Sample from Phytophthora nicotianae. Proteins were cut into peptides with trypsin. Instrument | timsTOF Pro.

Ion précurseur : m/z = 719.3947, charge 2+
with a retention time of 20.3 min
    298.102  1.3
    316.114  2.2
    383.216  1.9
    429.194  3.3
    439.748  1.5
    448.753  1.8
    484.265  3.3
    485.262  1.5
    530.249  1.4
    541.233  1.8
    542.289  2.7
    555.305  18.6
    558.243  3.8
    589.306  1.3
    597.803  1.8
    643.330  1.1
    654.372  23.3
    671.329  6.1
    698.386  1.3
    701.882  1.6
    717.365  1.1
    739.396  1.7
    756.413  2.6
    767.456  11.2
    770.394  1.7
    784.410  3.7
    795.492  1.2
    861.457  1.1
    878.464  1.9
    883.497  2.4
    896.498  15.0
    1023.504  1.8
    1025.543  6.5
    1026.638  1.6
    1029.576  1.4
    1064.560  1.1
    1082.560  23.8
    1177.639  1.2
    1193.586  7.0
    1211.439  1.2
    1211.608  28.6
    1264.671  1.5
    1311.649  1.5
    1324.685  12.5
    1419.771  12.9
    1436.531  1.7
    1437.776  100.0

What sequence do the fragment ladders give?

A precursor at m/z 719.3947 with charge 2+ means a neutral mass of 1436.775 Da.

The y series is read from the C-terminus and starts from water plus a proton (19.018):
y(n) 383.216: +364.198 = residues left unassigned
y(n) 484.265: +101.049 = T
y(n) 555.305: +71.040 = A
y(n) 654.372: +99.067 = V
y(n) 767.456: +113.084 = L/I
y(n) 896.498: +129.042 = E
y(n) 1025.543: +129.045 = E
y(n) 1082.560: +57.017 = G
y(n) 1211.608: +129.048 = E
y(n) 1324.685: +113.077 = L/I
Last y ion to MH+: 113.10 = L/I

b series, read from the N-terminus, beginning at a proton (1.007):
b(n) 542.289: +541.282 = residues left unassigned
b(n) 671.329: +129.040 = E
b(n) 784.410: +113.081 = L/I

Result: LLEGEELVAT<gap 364.198>, incomplete where a mass is shown. Any L could be I.

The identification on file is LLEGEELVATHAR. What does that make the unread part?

HAR accounts for the 364.198 gap (calc. 364.197).
Peptide mass: 1436.762 Da (calculated).

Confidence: 0.99
Fragment ions:
- 316.11: int. EGE
- 383.22: y3
- 439.75: y8-H2O++
- 448.75: y8++
- 484.27: y4
- 542.29: b5
- 555.31: y5
- 643.33: a6
- 654.37: y6
- 671.33: b6
- 756.41: a7
- 767.46: y7
- 784.41: b7
- 896.50: y8
- 1025.54: y9
- 1064.56: y10-H2O
- 1082.56: y10
- 1193.59: y11-H2O
- 1211.61: y11
- 1324.69: y12
- 1437.78: prec